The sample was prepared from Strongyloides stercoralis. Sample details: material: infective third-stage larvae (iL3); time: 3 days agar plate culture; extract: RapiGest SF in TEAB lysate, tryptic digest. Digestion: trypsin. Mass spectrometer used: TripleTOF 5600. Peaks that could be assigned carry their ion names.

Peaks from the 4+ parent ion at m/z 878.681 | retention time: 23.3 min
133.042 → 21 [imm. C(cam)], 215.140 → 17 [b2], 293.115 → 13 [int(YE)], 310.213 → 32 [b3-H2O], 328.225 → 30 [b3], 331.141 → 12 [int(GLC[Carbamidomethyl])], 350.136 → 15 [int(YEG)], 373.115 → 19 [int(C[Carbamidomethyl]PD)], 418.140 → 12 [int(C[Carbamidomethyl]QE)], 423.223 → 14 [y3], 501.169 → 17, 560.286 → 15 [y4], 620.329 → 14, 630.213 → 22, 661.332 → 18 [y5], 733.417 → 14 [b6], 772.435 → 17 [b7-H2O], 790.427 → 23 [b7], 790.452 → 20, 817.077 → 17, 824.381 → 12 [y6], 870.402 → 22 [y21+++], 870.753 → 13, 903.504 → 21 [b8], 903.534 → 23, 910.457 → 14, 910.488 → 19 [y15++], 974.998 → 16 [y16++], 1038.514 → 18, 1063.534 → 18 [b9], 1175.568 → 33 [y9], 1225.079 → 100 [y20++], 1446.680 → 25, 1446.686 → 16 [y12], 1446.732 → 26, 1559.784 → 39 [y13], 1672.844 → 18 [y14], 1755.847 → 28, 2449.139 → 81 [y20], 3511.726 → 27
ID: ITLLYEGLC[Carbamidomethyl]PDC[Carbamidomethyl]QEFILGTLHDVYTHFEK - confident, 99%
Modified residues: carbamidomethylation on C9 and carbamidomethylation on C12 | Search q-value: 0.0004 | Protein match: Saposin A-type domain-containing protein (A0A0K0E2E6)